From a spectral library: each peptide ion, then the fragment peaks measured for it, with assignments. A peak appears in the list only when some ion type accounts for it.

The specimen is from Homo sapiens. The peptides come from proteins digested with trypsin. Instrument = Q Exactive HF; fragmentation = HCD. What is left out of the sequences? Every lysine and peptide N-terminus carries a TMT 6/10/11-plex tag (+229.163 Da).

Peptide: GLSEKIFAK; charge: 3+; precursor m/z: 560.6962
120.0814 14 immonium F
230.1709 100 tag ion
287.1921 9 b1
372.2819 5 a2
376.2767 21 y1
447.3132 16 y2
487.3088 20 b3
532.8674 10 y5^2
543.8489 10 b6^2
554.6909 4 parent-H2O^3
594.3831 25 y3
616.3519 9 b4
617.3883 12 b7^2
640.9039 10 y7^2
652.9065 6 b8^2
707.4684 8 y4
Probability: 99%